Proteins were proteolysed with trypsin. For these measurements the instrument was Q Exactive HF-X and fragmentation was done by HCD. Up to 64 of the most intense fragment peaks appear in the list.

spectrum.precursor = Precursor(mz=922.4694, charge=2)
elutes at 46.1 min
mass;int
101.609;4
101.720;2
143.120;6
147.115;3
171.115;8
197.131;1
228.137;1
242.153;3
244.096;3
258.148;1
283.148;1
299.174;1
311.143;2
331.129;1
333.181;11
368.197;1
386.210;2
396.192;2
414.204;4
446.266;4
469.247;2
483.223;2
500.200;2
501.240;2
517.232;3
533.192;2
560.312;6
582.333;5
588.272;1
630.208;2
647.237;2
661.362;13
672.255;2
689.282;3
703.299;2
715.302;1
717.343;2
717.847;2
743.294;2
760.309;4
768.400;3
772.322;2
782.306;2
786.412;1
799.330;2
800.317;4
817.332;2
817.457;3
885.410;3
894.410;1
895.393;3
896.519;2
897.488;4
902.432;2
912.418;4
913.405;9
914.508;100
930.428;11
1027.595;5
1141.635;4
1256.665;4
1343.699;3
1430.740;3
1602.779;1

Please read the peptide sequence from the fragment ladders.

The precursor appears at m/z 922.4694 with charge 2+; its neutral mass is 1842.924 Da.

The y series is read from the C-terminus and starts from water plus a proton (19.018):
y1 147.115: +128.097 = K
y? 333.181: +186.066 = a gap that may be W, or A + D, or E + G (this step gives no order)
y? 446.266: +113.085 = L/I
y? 560.312: +114.046 = N
y? 661.362: +101.050 = T
y? 817.457: +156.095 = a gap that may be R, or G + V (this step gives no order)
y? 914.508: +97.051 = P
y? 1027.595: +113.087 = L/I
y? 1141.635: +114.040 = N
y? 1256.665: +115.030 = D
y? 1343.699: +87.034 = S
y? 1430.740: +87.041 = S
y? 1602.779: +172.039 = a gap that may be D + G (this step gives no order)
Remaining mass between the last y ion and MH+: 241.15 = a gap that may be L/I + Q (this step gives no order)

Series: b; read from: N-terminus; start: a proton (1.007):
b2 171.115: +170.108 = a gap that may be A + V, or G + L/I (this step gives no order)
b3 242.153: +71.038 = A
b4 299.174: +57.021 = G
b5 414.204: +115.030 = D
b6 501.240: +87.036 = S
b7 588.272: +87.032 = S
b8 703.299: +115.027 = D
b10 930.428: +227.129 = a gap that may be A + R, or L/I + N, or Q + V (this step gives no order)

Result: (170.108 Da)AGDSSDNLP(156.095 Da)TNL(186.066 Da)K, incomplete where a mass is shown. Leu and Ile weigh the same, so both are written L.

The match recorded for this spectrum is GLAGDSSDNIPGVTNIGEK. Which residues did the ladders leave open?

GL weighs 170.106, for the gap of 170.108.
GV weighs 156.090, for the gap of 156.095.
GE weighs 186.064, for the gap of 186.066.
The whole peptide comes to 1842.896 Da, against 1842.924 measured.

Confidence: 99%
Identified fragments: 143.120 is a2; 147.115 is y1; 171.115 is b2; 228.137 is internal NI; 242.153 is b3; 244.096 is internal AGD; 258.148 is y2-H2O; 299.174 is b4; 331.129 is internal AGDS; 333.181 is y3; 386.210 is a5; 396.192 is b5-H2O; 414.204 is b5; 446.266 is y4; 469.247 is internal PGVTN; 483.223 is b6-H2O; 501.240 is b6; 560.312 is y5; 582.333 is internal PGVTNI; 588.272 is b7; 661.362 is y6; 703.299 is b8; 799.330 is b9-H2O; 800.317 is b9-NH3; 817.457 is y8; 897.488 is y9-NH3; 902.432 is a10; 912.418 is b10-H2O; 913.405 is b10-NH3; 914.508 is y9; 930.428 is b10; 1027.595 is y10; 1141.635 is y11; 1256.665 is y12; 1343.699 is y13; 1430.740 is y14; 1602.779 is y16